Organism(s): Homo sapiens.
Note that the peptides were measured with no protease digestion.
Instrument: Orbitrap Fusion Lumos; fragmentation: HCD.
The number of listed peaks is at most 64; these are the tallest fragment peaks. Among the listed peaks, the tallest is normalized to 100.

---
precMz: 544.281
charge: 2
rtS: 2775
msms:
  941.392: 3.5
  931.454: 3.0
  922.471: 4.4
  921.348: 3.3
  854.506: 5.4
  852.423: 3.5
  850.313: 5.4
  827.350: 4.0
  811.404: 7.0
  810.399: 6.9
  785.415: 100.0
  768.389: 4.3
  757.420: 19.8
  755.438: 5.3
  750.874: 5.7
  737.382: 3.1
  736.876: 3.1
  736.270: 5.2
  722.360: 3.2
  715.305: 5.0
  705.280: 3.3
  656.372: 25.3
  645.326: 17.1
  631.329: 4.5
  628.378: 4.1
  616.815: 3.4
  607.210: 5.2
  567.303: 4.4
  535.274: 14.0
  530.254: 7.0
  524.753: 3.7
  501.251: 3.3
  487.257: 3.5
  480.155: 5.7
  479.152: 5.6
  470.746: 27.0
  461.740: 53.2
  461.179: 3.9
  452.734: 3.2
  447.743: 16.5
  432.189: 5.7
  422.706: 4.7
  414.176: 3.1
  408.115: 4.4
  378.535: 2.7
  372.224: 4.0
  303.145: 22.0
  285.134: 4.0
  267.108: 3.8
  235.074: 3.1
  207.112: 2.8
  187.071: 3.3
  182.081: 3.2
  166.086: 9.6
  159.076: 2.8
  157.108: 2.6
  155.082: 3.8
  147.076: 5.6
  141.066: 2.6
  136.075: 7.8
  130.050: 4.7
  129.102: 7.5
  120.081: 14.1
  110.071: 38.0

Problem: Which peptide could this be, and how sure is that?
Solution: RLISGEEHF
Assignment confidence: confident, 99%

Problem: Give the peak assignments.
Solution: 110.07 is immonium H; 120.08 is immonium F; 159.08 is internal-GE-CO; 166.09 is y1; 187.07 is internal-GE; 267.11 is internal-EH; 285.13 is y2-H2O; 303.15 is y2; 414.18 is y3-H2O; 432.19 is y3; 452.73 is b8-H2O^2+; 461.74 is b8^2+; 535.27 is precursor-H2O^2+; 628.38 is a6; 656.37 is b6; 705.28 is y6; 757.42 is a7; 768.39 is b7-NH3; 785.42 is b7; 922.47 is b8; 931.45 is y8

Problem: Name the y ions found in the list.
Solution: y1, y2, y3, y6 and y8.

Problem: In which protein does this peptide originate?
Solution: DCN1-like protein 5 (DCUN1D5, Q9BTE7), residues 38 to 46.

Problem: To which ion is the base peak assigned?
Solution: m/z 785.415 is assigned as b7, that is, the first 7 residues (RLISGEE), charge 1+.